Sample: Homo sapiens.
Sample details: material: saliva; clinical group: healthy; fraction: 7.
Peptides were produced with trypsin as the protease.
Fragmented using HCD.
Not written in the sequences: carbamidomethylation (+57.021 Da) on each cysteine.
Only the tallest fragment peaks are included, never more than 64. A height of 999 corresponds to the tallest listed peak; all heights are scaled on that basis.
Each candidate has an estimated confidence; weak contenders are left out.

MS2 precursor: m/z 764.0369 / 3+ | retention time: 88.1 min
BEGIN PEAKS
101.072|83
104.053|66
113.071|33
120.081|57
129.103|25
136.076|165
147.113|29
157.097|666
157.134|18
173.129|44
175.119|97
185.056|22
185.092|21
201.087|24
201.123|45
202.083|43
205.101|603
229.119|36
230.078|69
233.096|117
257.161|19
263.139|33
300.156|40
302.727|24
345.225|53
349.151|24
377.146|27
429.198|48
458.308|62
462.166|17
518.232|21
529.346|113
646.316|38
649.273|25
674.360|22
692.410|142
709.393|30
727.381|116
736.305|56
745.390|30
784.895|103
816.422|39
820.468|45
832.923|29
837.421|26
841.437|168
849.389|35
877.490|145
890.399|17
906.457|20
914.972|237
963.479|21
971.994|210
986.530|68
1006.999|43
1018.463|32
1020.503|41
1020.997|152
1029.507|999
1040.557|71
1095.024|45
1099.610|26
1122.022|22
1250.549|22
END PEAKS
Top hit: TMN(deam)NFLDREQYGQYALAVR
Confidence in the match: 95%
Modified residues: deamidation on N3 | Formula: C100H152N28O32S | Calculated mass: 2289.0848 Da | Matched intensity: 73% | From protein: Desmoglein-1 (DSG1, Q02413) | Position in protein: 220-238
Fragment matches:
imm. Q 101.07
imm. M 104.05
imm. F 120.08
imm. Y 136.08
y1+ 175.12
int LD-CO 201.12
int N(deam)N-CO 202.08
a2+ 205.10
int LD 229.12
int N(deam)N 230.08
b2+ 233.10
y2-NH3+ 257.16
y3+ 345.23
int QYG 349.15
int N(deam)NF 377.15
y4+ 458.31
b4+ 462.17
y5+ 529.35
y6+ 692.41
y12++ 727.38
y13++ 784.90
y7+ 820.47
y14-NH3++ 832.92
y14++ 841.44
y8+ 877.49
y15-NH3++ 906.46
y15++ 914.97
y16-NH3++ 963.48
y16++ 971.99
y17-H2O++ 1020.50
y17-NH3++ 1021.00
y17++ 1029.51
y9+ 1040.56
y18++ 1095.02
b10+ 1250.55